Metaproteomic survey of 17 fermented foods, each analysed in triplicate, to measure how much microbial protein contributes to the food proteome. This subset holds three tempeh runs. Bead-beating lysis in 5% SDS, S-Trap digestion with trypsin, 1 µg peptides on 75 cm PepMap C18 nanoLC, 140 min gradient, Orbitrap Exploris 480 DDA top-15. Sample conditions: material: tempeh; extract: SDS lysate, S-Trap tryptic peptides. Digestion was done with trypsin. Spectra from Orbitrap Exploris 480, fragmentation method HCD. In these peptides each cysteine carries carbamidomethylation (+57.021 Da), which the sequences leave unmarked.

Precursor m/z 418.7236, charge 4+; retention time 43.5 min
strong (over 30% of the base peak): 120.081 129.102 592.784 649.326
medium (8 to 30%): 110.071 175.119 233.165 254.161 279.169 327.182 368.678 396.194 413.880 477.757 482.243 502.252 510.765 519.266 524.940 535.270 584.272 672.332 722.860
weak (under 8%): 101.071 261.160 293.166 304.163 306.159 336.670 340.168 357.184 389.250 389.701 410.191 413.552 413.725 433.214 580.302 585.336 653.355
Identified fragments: y1 175.12, y2 306.16, y6(2+) 413.73, y7(2+) 477.76, y8(2+) 535.27, y8(3+) 357.18, y9(2+) 592.78, y10(2+) 649.33, y11(2+) 722.86, y11(3+) 482.24, y12(3+) 524.94, y9-17(2+) 584.27, b5-18 585.34, FL-28 internal 233.17, FL internal 261.16, Q immonium 101.07, H immonium 110.07, F immonium 120.08
Proposed peptide: VKFLDDQNRHIMR - 0.99
Mods: none
Error: -1.3 ppm
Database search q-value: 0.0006
Stretches of unproven order: N8-I11